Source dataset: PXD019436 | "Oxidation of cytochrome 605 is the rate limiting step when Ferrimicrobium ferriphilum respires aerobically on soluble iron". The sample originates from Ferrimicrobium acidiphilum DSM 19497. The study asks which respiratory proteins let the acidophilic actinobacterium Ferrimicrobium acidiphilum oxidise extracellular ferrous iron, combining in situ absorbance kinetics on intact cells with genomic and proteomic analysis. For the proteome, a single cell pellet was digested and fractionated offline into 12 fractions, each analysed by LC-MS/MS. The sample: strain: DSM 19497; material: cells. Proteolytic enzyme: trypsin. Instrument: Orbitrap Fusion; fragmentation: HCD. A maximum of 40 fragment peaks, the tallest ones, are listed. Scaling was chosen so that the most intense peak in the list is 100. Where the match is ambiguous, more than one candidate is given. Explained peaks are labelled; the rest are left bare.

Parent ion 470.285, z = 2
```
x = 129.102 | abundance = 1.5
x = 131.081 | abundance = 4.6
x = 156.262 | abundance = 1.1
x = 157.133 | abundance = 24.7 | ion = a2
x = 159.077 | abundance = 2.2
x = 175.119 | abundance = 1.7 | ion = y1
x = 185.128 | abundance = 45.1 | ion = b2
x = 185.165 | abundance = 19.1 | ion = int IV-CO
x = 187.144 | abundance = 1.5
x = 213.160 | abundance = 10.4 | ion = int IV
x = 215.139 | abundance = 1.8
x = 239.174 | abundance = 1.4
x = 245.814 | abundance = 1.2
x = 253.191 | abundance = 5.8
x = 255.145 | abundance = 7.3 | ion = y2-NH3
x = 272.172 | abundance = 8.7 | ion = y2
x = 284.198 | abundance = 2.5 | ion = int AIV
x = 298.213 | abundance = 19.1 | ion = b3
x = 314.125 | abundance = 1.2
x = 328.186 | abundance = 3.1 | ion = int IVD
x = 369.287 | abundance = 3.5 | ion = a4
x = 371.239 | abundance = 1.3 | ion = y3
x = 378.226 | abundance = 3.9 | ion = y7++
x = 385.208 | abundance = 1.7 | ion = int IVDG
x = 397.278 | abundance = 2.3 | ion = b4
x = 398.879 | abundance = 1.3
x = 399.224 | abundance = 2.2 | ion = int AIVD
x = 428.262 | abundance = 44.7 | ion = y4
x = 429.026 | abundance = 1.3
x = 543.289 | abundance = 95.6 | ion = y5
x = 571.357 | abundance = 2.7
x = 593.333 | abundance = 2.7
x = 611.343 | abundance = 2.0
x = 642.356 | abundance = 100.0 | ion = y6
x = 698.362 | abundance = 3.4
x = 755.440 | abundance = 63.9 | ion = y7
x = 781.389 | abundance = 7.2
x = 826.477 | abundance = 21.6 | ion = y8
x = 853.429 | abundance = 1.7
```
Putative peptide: LAIVDGVPR, 99%
Modified residues: none; Matched intensity: 92%; Bonds covered: 8 of 8; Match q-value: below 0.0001; Protein: DNA topoisomerase (ATP-hydrolyzing) (gyrA, A0A0D8FTI6)